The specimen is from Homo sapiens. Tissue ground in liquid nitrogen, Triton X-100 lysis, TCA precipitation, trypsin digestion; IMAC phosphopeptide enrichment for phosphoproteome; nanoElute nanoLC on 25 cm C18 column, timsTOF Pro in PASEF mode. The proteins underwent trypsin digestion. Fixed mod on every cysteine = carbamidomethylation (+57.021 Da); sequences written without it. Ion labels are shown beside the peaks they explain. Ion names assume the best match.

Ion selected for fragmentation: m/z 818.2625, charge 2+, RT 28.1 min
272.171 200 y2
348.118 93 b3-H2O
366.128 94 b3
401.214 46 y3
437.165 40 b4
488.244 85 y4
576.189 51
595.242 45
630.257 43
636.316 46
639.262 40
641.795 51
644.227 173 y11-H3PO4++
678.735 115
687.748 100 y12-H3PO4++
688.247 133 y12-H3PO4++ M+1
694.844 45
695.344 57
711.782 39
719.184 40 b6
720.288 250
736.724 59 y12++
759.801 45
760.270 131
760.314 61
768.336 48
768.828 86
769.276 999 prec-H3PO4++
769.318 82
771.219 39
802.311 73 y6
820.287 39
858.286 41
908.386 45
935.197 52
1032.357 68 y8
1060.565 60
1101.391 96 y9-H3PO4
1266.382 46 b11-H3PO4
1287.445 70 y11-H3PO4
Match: YSDAS[Phospho]DDS[Phospho]FSEPR (highly likely); else YSDAS[Phospho]DDSFS[Phospho]EPR (less likely)
Modifications: phosphorylation on S5 and phosphorylation on S8; Monoisotopic mass: 1634.5175 Da; Precursor mass error: -4.3 ppm; Share of listed intensity explained: 62%; Backbone bonds with an ion: 9 of 12; Protein match: CTP synthase 2 (CTPS2, Q9NRF8); Taxon: Homo sapiens; Observed mass: 1634.510 Da; Order not shown by the fragments: S2-D3, S8-F9, P12-R13